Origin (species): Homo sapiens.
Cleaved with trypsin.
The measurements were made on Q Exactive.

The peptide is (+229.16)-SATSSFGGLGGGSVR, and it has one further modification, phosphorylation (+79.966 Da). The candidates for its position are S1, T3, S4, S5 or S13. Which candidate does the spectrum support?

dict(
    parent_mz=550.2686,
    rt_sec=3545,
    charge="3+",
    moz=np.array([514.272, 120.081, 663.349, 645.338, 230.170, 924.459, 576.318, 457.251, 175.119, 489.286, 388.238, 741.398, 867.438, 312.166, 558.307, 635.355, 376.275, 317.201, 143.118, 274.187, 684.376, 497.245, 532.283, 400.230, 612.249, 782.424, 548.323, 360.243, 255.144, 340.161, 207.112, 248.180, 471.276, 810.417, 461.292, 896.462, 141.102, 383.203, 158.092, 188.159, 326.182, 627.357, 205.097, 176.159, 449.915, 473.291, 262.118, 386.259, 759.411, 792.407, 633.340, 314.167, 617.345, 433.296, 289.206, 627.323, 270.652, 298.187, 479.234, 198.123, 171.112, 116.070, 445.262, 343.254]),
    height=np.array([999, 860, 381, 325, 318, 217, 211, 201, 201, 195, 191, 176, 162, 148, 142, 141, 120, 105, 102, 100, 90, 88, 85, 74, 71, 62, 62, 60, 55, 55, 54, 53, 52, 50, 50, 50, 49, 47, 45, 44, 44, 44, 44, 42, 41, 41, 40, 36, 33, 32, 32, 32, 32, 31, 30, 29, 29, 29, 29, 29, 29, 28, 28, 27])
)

Localized to S13: (+229.16)-SATSSFGGLGGGS(+79.97)VR. Supporting ion data: b5 at 663.349, b7 at 867.438 and b8 at 924.459. Fit: S13, not S5. The observation of b4 at 576.318, b5 at 663.349 and b8 at 924.459 is consistent with S13 and inconsistent with S4. Compatible with b4 at 576.318, b5 at 663.349 and b8 at 924.459: S13. Not compatible: T3.

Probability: 0.99
Annotation: 175.119 [y1]; 274.187 [y2]; 612.249 [y6]; 317.201 [b1]; 388.238 [b2]; 489.286 [b3]; 576.318 [b4]; 663.349 [b5]; 810.417 [b6]; 867.438 [b7]; 924.459 [b8]; 158.092 [y1-NH3]; 400.230 [y4-H3PO4]; 457.251 [y5-H3PO4]; 514.272 [y6-H3PO4]; 627.357 [y7-H3PO4]; 684.376 [y8-H3PO4]; 741.398 [y9-H3PO4]; 471.276 [b3-H2O]; 558.307 [b4-H2O]; 645.338 [b5-H2O]; 792.407 [b6-H2O]; 289.206 [a1]; 360.243 [a2]; 461.292 [a3]; 548.323 [a4]; 635.355 [a5]; 782.424 [a6]; 896.462 [a8]; 143.118 [internal-GL-CO]; 171.112 [internal-GL]; 205.097 [internal-FG]; 262.118 [internal-FGG]; 120.081 [imm(F)]; 230.170 [whole tag]